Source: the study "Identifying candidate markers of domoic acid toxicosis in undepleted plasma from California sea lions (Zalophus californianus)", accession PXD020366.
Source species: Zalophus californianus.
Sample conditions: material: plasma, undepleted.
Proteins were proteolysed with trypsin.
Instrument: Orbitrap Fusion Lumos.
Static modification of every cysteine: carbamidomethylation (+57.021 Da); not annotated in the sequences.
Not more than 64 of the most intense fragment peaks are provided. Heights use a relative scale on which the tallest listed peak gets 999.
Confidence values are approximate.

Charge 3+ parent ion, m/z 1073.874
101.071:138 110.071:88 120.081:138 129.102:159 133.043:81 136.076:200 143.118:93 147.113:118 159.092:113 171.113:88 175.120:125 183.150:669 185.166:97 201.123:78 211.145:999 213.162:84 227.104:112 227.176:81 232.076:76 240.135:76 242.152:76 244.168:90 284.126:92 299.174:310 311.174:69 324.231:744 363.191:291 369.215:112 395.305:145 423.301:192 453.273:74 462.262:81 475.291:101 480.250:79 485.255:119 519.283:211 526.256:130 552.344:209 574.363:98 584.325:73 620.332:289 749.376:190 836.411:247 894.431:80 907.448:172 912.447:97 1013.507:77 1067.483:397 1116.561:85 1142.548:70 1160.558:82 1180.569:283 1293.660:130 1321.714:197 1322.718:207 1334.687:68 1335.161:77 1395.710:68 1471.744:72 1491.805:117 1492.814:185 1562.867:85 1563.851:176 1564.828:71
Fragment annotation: 147.113 (y1 +K) | 363.191 (y3 +SE) | 462.262 (y4 +V) | 519.283 (y5 +G) | 620.332 (y6 +T) | 749.376 (y7 +E) | 836.411 (y8 +S) | 907.448 (y9 +A) | 1067.483 (y10 +C) | 1180.569 (y11 +L) | 1293.660 (y12 +L) | 211.145 (b2 +PL) | 324.231 (b3 +L) | 423.301 (b4 +V) | 552.344 (b5 +E) | 1564.828 (b14) | 129.102 (y1-18) | 183.150 (a2) | 395.305 (a4) | 143.118 (internal GI-28) | 171.113 (internal GI) | 185.166 (internal LV-28) | 213.162 (internal LV) | 227.104 (internal EP) | 227.176 (internal LL) | 232.076 (internal CA) | 284.126 (internal PEG) | 526.256 (internal PEGIE) | 120.081 (immonium F) | 133.043 (immonium C(cam))
Best match: PLLVEPEGIEKEETFNTLLCASETGVSEK
Reliability: 99%
Mods: only the fixed ones
Molecular formula: C140H227N33O51S
Backbone bonds with an ion: 16 of 28
Protein match: Pregnancy zone protein-like isoform X1 (LOC113922136, A0A6J2D000)
Position in protein: 904-932
Organism: Zalophus californianus